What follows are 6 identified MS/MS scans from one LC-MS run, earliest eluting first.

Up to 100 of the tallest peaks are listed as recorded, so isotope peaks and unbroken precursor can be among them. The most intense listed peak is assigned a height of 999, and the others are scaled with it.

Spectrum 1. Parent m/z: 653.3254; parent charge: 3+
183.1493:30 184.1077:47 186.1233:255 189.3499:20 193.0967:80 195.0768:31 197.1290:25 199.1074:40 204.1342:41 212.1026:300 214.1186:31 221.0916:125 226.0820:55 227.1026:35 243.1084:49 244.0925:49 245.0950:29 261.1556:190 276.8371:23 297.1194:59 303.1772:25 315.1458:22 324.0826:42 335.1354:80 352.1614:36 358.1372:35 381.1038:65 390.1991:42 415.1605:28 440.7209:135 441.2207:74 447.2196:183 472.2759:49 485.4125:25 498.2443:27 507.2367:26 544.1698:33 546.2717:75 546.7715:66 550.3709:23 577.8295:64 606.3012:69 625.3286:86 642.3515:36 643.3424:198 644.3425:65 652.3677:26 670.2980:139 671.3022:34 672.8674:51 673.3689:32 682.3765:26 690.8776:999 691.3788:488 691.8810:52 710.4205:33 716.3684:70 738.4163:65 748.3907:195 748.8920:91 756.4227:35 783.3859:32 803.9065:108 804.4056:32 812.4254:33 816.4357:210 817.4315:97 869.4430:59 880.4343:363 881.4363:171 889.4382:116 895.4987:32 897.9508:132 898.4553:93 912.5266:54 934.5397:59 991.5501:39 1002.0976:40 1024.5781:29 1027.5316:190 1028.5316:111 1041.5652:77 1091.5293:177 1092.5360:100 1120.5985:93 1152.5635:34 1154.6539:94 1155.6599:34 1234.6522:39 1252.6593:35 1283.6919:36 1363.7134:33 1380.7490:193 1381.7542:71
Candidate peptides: {"YGNQDPEIERIPVGEGGK": 0.99}
Modified residues: none | Monoisotopic mass: 1956.9541 Da | Precursor error: +0.1 ppm | Share of listed intensity explained: 57% | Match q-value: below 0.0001
Interpreted peaks: [(204.1342, "y2"), (261.1556, "y3"), (390.1991, "y4"), (447.2196, "y5"), (643.3424, "y7"), (756.4227, "y8"), (912.5266, "y9"), (1041.5652, "y10"), (1154.6539, "y11"), (577.8295, "y11(2+)"), (1283.6919, "y12"), (642.3515, "y12(2+)"), (1380.7490, "y13"), (690.8776, "y13(2+)"), (748.3907, "y14(2+)"), (812.4254, "y15(2+)"), (869.4430, "y16(2+)"), (897.9508, "y17(2+)"), (221.0916, "b2"), (335.1354, "b3"), (186.1233, "y2-H2O"), (625.3286, "y7-H2O"), (738.4163, "y8-H2O"), (895.4987, "y9-NH3"), (1363.7134, "y13-NH3"), (803.9065, "y15-NH3(2+)"), (889.4382, "y17-NH3(2+)"), (193.0967, "a2"), (197.1290, "internal PV"), (199.1074, "internal PE-CO"), (227.1026, "internal PE"), (243.1084, "internal NQ"), (244.0925, "internal QD"), (358.1372, "internal NQD"), (415.1605, "internal GNQD"), (644.3425, "y7 13C"), (691.3788, "y13(2+) 13C"), (691.8810, "y13(2+) 13C2"), (748.8920, "y14(2+) 13C"), (804.4056, "y15-NH3(2+) 13C"), (898.4553, "y17(2+) 13C"), (1155.6599, "y11 13C"), (1381.7542, "y13 13C")]
Probably mixed in: NVPNPIYM(+15.99)QGR (2+, m/z 652.82): b2 214.1186, y4 507.2367, y5 670.2980, y6 783.3859, y7 880.4343, y9 1091.5293

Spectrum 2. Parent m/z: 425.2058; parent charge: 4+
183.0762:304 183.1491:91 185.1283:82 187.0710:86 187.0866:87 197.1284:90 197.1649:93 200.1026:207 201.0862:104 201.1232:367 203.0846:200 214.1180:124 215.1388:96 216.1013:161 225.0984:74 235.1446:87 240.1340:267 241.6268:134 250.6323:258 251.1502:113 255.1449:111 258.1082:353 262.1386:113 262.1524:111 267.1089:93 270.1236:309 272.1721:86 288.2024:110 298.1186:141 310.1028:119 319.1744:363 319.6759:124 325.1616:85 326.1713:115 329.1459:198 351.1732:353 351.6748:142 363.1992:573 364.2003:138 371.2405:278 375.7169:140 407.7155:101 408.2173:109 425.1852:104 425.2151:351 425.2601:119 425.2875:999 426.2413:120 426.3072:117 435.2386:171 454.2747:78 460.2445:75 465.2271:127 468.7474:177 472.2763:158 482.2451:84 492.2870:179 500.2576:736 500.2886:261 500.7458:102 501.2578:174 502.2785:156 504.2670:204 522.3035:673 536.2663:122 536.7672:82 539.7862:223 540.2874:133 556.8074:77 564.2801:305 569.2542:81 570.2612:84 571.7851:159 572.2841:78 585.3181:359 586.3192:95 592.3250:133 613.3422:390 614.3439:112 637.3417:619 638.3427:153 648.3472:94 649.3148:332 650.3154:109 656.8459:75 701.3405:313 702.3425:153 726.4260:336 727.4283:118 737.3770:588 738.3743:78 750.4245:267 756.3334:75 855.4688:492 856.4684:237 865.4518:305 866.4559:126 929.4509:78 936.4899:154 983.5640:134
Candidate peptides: {"(+42.01)-AM(+15.99)QM(+15.99)IPFPADFSLR": 0.90}
Modified residues: acetylation on the N-terminus, oxidation on M2 and oxidation on M4 | Monoisotopic mass: 1696.7953 Da | Precursor error: -0.7 ppm | Share of listed intensity explained: 10% | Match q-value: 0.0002
Interpreted peaks: [(288.2024, "y2"), (522.3035, "y4"), (637.3417, "y5"), (319.1744, "y5(2+)"), (319.6759, "y5(2+) 13C"), (638.3427, "y5 13C")]
Probably mixed in: AQWEAEKELIHTSR (4+, m/z 425.22): b2 200.1026, y2 262.1524, y3 363.1992, y4 500.2576, y5 613.3422, y6 726.4260, y7 855.4688, y8 983.5640

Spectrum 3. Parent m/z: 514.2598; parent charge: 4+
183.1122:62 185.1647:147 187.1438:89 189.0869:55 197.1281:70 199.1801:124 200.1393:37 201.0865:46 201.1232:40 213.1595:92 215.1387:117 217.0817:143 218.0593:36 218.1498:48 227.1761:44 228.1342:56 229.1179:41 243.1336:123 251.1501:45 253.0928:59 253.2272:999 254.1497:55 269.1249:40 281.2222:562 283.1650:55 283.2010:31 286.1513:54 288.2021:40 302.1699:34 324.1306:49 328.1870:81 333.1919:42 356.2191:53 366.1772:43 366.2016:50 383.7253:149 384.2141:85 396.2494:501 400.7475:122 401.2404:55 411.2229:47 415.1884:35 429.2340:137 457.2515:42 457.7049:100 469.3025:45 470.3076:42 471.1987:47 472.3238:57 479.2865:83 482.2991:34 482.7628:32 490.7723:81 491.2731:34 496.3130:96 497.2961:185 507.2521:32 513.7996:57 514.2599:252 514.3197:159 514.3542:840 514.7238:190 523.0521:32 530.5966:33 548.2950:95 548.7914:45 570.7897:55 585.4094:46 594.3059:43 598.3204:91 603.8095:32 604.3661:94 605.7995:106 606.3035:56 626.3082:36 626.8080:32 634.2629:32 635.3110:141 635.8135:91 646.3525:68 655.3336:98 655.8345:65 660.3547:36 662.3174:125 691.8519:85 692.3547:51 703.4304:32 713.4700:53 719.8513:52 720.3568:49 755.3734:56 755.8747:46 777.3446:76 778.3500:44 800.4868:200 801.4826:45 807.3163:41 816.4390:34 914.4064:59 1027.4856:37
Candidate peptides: {"LINGM(+15.99)AEVDDVDHLANRR": 0.90}
Modified residues: oxidation on M5 | Monoisotopic mass: 2053.0011 Da | Precursor error: +4.4 ppm | Share of listed intensity explained: 13% | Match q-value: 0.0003
Interpreted peaks: [(383.7253, "y6(2+)"), (490.7723, "y8(2+)"), (605.7995, "y10(2+)"), (655.3336, "y11(2+)"), (719.8513, "y12(2+)"), (755.3734, "y13(2+)"), (227.1761, "b2"), (199.1801, "a2"), (514.2599, "precursor(4+)"), (491.2731, "y8(2+) 13C"), (606.3035, "y10(2+) 13C"), (655.8345, "y11(2+) 13C"), (720.3568, "y12(2+) 13C"), (755.8747, "y13(2+) 13C")]

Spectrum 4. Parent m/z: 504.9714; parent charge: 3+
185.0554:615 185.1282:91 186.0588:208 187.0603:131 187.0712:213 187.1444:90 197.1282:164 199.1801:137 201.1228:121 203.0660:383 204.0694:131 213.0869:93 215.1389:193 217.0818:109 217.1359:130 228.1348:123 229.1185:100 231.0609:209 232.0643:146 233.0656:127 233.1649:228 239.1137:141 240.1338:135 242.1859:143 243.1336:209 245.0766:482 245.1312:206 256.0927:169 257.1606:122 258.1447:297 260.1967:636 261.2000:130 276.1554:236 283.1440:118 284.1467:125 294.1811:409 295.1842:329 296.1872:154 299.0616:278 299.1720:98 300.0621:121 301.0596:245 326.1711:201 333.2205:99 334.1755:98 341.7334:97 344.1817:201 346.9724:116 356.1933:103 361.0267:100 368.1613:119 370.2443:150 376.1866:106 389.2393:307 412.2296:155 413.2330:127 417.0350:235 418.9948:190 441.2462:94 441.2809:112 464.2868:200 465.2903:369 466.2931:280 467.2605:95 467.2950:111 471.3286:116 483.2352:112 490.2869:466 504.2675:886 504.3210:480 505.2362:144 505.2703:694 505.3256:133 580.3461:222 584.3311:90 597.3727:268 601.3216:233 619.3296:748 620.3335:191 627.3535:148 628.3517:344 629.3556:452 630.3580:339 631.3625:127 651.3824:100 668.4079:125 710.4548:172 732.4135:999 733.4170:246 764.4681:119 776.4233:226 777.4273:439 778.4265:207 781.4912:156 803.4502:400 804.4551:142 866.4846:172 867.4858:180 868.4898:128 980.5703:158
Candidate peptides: {"LKQLNLAIETLEK": 0.98}
Modified residues: none | Monoisotopic mass: 1511.8923 Da | Precursor error: +0.1 ppm | Share of listed intensity explained: 29% | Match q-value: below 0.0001
Interpreted peaks: [(276.1554, "y2"), (389.2393, "y3"), (490.2869, "y4"), (619.3296, "y5"), (732.4135, "y6"), (803.4502, "y7"), (242.1859, "b2"), (370.2443, "b3"), (597.3727, "b5"), (710.4548, "b6"), (781.4912, "b7"), (258.1447, "y2-H2O"), (601.3216, "y5-H2O"), (627.3535, "y11-H2O(2+)"), (233.1649, "b4-H2O(2+)"), (580.3461, "b5-NH3"), (764.4681, "b7-NH3"), (299.1720, "internal NLA"), (326.1711, "internal IET-H2O"), (344.1817, "internal IET"), (356.1933, "internal QLN"), (620.3335, "y5 13C"), (733.4170, "y6 13C"), (804.4551, "y7 13C")]

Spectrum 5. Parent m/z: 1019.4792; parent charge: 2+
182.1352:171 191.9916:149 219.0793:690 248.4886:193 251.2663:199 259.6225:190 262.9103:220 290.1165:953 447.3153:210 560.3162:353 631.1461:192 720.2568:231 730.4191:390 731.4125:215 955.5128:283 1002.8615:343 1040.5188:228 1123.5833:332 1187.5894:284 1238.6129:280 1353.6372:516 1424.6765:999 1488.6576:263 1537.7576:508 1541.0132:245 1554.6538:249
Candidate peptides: {"AM(+15.99)AFLADDFYM(+15.99)GLSQAVR": 0.90}
Modified residues: oxidation on M2 and oxidation on M11 | Monoisotopic mass: 2036.9336 Da | Precursor error: +5.0 ppm | Share of listed intensity explained: 62% | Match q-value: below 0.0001
Interpreted peaks: [(560.3162, "y5"), (730.4191, "y7"), (1040.5188, "y9"), (1187.5894, "y10"), (219.0793, "b2"), (290.1165, "b3"), (1123.5833, "y10-CH4SO"), (1238.6129, "y11-CH4SO"), (1353.6372, "y12-CH4SO"), (1424.6765, "y13-CH4SO"), (1537.7576, "y14-CH4SO")]

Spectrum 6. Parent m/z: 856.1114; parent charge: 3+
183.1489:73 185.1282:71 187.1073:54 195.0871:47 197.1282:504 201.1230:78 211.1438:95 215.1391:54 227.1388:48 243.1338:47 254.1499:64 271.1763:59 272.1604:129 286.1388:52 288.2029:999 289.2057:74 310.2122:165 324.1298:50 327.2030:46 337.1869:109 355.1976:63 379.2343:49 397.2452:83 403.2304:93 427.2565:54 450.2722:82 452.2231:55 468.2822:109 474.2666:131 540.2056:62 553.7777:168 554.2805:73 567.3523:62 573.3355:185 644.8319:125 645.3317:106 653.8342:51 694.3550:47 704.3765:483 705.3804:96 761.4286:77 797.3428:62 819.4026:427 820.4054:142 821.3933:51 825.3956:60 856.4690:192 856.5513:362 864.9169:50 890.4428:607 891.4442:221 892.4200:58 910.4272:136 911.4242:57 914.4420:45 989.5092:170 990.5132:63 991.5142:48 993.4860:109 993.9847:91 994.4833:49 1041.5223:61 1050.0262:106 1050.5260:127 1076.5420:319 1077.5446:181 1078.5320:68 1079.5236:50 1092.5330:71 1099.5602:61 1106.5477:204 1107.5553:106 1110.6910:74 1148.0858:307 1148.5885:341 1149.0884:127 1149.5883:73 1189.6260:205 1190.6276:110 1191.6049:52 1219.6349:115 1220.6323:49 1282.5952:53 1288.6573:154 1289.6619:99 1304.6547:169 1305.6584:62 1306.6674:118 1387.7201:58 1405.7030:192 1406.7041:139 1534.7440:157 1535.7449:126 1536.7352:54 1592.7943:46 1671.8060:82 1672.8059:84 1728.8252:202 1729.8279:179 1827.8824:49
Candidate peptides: {"SAIPVISAVGHETDLSVADMVADLR": 0.99}
Modified residues: none | Monoisotopic mass: 2565.3109 Da | Precursor error: +0.6 ppm | Share of listed intensity explained: 73% | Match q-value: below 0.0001
Interpreted peaks: [(288.2029, "y2"), (403.2304, "y3"), (474.2666, "y4"), (573.3355, "y5"), (704.3765, "y6"), (819.4026, "y7"), (890.4428, "y8"), (989.5092, "y9"), (1076.5420, "y10"), (1189.6260, "y11"), (1304.6547, "y12"), (1405.7030, "y13"), (1534.7440, "y14"), (1671.8060, "y15"), (1728.8252, "y16"), (864.9169, "y16(2+)"), (1827.8824, "y17"), (914.4420, "y17(2+)"), (993.4860, "y19(2+)"), (1050.0262, "y20(2+)"), (1099.5602, "y21(2+)"), (1148.0858, "y22(2+)"), (272.1604, "b3"), (468.2822, "b5"), (271.1763, "y2-NH3"), (694.3550, "y13-H2O(2+)"), (1041.5223, "y20-NH3(2+)"), (254.1499, "b3-H2O"), (450.2722, "b5-H2O"), (183.1489, "internal IP-CO"), (185.1282, "internal AI"), (187.1073, "internal SV"), (195.0871, "internal GH"), (197.1282, "internal PV"), (201.1230, "internal IS"), (211.1438, "internal IP"), (286.1388, "internal VAD"), (310.2122, "internal IPV"), (324.1298, "internal GHE"), (397.2452, "internal PVIS"), (567.3523, "internal PVISAV"), (289.2057, "y2 13C"), (705.3804, "y6 13C"), (820.4054, "y7 13C"), (891.4442, "y8 13C"), (990.5132, "y9 13C"), (991.5142, "y9 13C2"), (993.9847, "y19(2+) 13C"), (994.4833, "y19(2+) 13C2"), (1050.5260, "y20(2+) 13C"), (1077.5446, "y10 13C"), (1148.5885, "y22(2+) 13C"), (1149.0884, "y22(2+) 13C2"), (1149.5883, "y22(2+) 13C3"), (1190.6276, "y11 13C"), (1305.6584, "y12 13C"), (1406.7041, "y13 13C"), (1535.7449, "y14 13C"), (1536.7352, "y14 13C2"), (1672.8059, "y15 13C"), (1729.8279, "y16 13C")]

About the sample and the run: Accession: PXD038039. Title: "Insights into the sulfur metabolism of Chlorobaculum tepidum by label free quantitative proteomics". Origin (species): Chlorobaculum tepidum TLS. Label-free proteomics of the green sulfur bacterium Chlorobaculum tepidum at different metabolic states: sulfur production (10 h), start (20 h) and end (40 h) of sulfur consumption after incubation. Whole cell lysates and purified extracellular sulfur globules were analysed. Experimental condition: material: whole cell lysate; time: 20 hours post incubation. Proteins were proteolysed with trypsin. Fragmentation technique: HCD.